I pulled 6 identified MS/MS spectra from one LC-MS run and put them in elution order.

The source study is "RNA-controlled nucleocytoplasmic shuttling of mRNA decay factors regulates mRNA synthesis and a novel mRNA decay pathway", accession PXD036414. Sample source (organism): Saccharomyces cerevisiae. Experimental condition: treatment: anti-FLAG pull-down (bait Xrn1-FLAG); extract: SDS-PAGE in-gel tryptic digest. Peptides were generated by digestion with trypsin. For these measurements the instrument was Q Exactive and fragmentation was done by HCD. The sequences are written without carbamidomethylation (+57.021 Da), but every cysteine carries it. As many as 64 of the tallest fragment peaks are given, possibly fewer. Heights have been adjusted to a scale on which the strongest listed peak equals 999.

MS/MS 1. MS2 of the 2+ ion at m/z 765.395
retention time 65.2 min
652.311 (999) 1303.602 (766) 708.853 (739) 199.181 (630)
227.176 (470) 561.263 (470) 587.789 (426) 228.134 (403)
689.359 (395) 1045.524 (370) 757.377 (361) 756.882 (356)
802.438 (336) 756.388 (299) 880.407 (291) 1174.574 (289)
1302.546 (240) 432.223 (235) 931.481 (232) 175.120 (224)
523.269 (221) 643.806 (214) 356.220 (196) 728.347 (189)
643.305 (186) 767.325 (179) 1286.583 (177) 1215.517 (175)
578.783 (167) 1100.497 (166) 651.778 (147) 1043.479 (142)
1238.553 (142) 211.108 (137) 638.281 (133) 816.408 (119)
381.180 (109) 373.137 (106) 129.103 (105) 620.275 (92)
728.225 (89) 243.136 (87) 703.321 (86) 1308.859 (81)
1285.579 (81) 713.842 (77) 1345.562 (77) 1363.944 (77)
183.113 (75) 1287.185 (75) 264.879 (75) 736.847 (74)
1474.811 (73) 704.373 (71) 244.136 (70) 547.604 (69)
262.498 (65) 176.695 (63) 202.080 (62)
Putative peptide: ILEENELKEQER
Confidence: firm
Ions assigned:
| m/z | ion |
|---|---|
| 175.120 | y1 |
| 432.223 | y3 |
| 561.263 | y4 |
| 689.359 | y5 |
| 802.438 | y6 |
| 931.481 | y7 |
| 1045.524 | y8 |
| 523.269 | y8^2 |
| 1174.574 | y9 |
| 587.789 | y9^2 |
| 1303.602 | y10 |
| 652.311 | y10^2 |
| 708.853 | y11^2 |
| 227.176 | b2 |
| 356.220 | b3 |
| 728.347 | b6 |
| 578.783 | y9-18^2 |
| 1286.583 | y10-17 |
| 643.305 | y10-18^2 |
| 199.181 | a2 |
| 756.388 | prec-18^2 |
| 756.882 | prec-17^2 |
| 243.136 | internal-LE |
| 373.137 | internal-EEN |
| 643.806 | y10-18^2 iso1 |
| 757.377 | prec-17^2 iso1 |

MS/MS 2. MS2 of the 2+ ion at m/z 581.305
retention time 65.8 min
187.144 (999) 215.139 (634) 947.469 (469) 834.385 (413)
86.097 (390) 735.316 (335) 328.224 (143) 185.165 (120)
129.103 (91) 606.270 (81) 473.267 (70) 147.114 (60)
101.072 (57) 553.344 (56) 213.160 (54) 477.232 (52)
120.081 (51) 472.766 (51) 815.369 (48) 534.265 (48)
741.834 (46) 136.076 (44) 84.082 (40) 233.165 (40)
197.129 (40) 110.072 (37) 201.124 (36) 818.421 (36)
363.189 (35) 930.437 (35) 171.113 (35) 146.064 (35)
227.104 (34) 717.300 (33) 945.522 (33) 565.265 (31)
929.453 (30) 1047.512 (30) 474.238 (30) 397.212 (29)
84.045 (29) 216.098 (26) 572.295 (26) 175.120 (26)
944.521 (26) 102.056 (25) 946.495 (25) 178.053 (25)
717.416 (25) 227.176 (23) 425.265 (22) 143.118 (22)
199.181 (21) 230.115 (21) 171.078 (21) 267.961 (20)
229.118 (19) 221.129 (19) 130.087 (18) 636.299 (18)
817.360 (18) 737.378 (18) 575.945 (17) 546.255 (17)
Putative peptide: TLLVEENSEK
Confidence: firm
Ions assigned:
| m/z | ion |
|---|---|
| 147.114 | y1 |
| 363.189 | y3 |
| 477.232 | y4 |
| 606.270 | y5 |
| 735.316 | y6 |
| 834.385 | y7 |
| 947.469 | y8 |
| 474.238 | y8^2 |
| 215.139 | b2 |
| 328.224 | b3 |
| 129.103 | y1-18 |
| 130.087 | y1-17 |
| 717.300 | y6-18 |
| 817.360 | y7-17 |
| 929.453 | y8-18 |
| 930.437 | y8-17 |
| 197.129 | b2-18 |
| 187.144 | a2 |
| 572.295 | prec-18^2 |
| 185.165 | internal-LV-28 |
| 199.181 | internal-LL-28 |
| 201.124 | internal-VE-28 |
| 213.160 | internal-LV |
| 227.176 | internal-LL |
| 229.118 | internal-VE |
| 84.045 | immonium E-18 |
| 84.082 | immonium K-17 |
| 86.097 | immonium L/I |
| 102.056 | immonium E |

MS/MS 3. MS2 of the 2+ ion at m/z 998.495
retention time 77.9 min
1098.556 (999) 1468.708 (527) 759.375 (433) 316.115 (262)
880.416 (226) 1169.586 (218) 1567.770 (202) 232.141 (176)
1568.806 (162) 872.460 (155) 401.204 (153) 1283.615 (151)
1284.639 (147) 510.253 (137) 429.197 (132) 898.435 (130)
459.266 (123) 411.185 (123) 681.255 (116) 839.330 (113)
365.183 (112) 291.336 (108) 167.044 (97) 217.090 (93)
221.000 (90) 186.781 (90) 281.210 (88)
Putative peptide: EGEIVGQNAPEIGNENIGR
Confidence: firm
Ions assigned:
| m/z | ion |
|---|---|
| 232.141 | y2 |
| 459.266 | y4 |
| 759.375 | y7 |
| 872.460 | y8 |
| 1098.556 | y10 |
| 1169.586 | y11 |
| 1283.615 | y12 |
| 1468.708 | y14 |
| 1567.770 | y15 |
| 316.115 | b3 |
| 429.197 | b4 |
| 898.435 | b9 |
| 411.185 | b4-18 |
| 510.253 | b5-18 |
| 880.416 | b9-18 |
| 401.204 | a4 |

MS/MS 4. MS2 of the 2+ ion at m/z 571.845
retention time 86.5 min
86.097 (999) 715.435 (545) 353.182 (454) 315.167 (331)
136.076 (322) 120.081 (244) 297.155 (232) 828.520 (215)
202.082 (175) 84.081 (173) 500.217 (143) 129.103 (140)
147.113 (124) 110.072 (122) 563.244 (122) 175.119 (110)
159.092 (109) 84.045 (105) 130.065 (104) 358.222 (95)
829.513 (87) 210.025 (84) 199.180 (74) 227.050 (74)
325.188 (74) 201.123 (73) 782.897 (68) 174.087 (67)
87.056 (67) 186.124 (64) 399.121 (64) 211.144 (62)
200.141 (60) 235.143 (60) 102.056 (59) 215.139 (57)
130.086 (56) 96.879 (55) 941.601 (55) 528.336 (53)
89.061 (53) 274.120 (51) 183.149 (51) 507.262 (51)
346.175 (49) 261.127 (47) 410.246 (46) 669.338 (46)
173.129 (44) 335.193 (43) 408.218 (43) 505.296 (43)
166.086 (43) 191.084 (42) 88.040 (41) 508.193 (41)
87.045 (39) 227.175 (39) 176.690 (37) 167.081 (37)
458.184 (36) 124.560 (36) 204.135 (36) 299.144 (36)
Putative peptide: NSIIPLVATSK
Confidence: firm
Ions assigned:
| m/z | ion |
|---|---|
| 147.113 | y1 |
| 335.193 | y3 |
| 505.296 | y5 |
| 715.435 | y7 |
| 358.222 | y7^2 |
| 828.520 | y8 |
| 941.601 | y9 |
| 202.082 | b2 |
| 315.167 | b3 |
| 129.103 | y1-18 |
| 130.086 | y1-17 |
| 297.155 | b3-18 |
| 87.056 | a1 |
| 174.087 | a2 |
| 173.129 | internal-SI-28 |
| 183.149 | internal-IP-28 |
| 199.180 | internal-II-28 |
| 201.123 | internal-SI |
| 211.144 | internal-IP |
| 227.175 | internal-II |
| 84.081 | immonium K-17 |
| 86.097 | immonium L/I |

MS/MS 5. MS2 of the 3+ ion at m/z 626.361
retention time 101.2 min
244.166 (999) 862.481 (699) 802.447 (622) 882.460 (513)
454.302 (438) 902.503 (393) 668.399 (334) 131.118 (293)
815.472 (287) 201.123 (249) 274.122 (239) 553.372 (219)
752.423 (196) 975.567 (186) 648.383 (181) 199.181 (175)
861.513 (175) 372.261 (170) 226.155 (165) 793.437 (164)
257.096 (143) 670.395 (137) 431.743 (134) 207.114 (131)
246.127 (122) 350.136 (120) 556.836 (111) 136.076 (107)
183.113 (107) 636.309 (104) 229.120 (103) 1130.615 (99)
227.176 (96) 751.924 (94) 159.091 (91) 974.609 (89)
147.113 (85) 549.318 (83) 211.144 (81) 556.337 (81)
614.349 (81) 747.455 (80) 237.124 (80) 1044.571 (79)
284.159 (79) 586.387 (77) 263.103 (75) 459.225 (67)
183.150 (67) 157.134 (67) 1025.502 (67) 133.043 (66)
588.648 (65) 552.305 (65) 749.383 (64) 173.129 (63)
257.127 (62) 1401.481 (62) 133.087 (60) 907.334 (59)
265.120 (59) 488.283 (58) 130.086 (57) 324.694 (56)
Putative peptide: ILGHQVVDISFDVPLPK
Confidence: good
Ions assigned:
| m/z | ion |
|---|---|
| 147.113 | y1 |
| 244.166 | y2 |
| 454.302 | y4 |
| 553.372 | y5 |
| 668.399 | y6 |
| 815.472 | y7 |
| 902.503 | y8 |
| 1130.615 | y10 |
| 227.176 | b2 |
| 549.318 | b5 |
| 648.383 | b6 |
| 324.694 | b6^2 |
| 747.455 | b7 |
| 862.481 | b8 |
| 431.743 | b8^2 |
| 975.567 | b9 |
| 488.283 | b9^2 |
| 130.086 | y1-17 |
| 226.155 | y2-18 |
| 1044.571 | b10-18 |
| 199.181 | a2 |
| 173.129 | internal-IS-28 |
| 183.113 | internal-IS-18 |
| 183.150 | internal-PL-28 |
| 201.123 | internal-IS |
| 211.144 | internal-PL |
| 229.120 | internal-DI |
| 263.103 | internal-FD |
| 350.136 | internal-SFD |
| 459.225 | internal-FDVP |

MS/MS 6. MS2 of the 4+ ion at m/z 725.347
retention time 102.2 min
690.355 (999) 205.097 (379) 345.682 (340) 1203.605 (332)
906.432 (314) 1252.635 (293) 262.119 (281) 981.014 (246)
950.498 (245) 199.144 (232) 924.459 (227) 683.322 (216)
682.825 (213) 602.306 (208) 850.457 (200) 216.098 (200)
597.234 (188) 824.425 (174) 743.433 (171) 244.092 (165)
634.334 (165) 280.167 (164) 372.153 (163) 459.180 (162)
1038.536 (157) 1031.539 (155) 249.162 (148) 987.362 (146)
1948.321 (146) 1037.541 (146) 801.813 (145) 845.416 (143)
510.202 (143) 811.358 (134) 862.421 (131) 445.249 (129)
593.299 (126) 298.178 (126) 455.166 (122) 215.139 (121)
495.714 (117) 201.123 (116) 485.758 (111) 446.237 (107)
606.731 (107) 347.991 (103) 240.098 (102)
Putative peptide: DQQSSFSSQQQPSIFPSLSEPFANNK
Confidence: good
Ions assigned:
| m/z | ion |
|---|---|
| 446.237 | y4 |
| 593.299 | y5 |
| 690.355 | y6 |
| 345.682 | y6^2 |
| 906.432 | y8 |
| 1203.605 | y11 |
| 602.306 | y11^2 |
| 824.425 | y15^2 |
| 244.092 | b2 |
| 372.153 | b3 |
| 459.180 | b4 |
| 216.098 | a2 |
| 280.167 | internal-PSI-18 |
| 298.178 | internal-PSI |